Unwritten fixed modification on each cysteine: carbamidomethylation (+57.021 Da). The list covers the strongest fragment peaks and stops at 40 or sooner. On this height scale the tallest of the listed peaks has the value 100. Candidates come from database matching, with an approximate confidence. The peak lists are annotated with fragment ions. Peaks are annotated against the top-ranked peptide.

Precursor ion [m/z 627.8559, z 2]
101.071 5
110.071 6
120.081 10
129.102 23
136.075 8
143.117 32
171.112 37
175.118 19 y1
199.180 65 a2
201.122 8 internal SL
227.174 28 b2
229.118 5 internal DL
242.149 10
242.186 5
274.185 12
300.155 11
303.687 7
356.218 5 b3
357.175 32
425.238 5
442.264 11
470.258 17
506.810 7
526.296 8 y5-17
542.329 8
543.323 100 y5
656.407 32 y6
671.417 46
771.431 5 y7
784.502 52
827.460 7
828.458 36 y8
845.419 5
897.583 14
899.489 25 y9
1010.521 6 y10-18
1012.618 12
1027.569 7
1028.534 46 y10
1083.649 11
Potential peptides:
  LIEAGDLPSLAR | 99%
PTMs: none | Calculated monoisotopic mass: 1253.6980 Da | Precursor mass error: -0.6 ppm | Share of listed intensity explained: 49% | Bond coverage: 7 of 11 | From protein: Replication-associated recombination protein A (IGS65_007070, A0AAX1K137) | Species: Streptococcus mutans | Observed mass: 1253.697 Da | Residues whose order the peaks leave open: P8-A11
Likely also present: GLADIIKPALSR [z=2] - 171.11 -> b2, 242.15 -> b3, 357.18 -> b4, 470.26 -> b5, 671.42 -> y6, 784.50 -> y7, 897.58 -> y8, 1012.62 -> y9, 1083.65 -> y10

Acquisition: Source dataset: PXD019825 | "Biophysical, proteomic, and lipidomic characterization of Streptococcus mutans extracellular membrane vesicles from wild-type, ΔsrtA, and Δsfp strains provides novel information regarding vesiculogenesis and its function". The sample comes from Streptococcus mutans serotype C. Sample details: material: cytoplasmic membrane; medium: Terleckyj defined medium; genotype: wild type. The proteins had been digested by trypsin. Acquisition instrument: Q Exactive HF.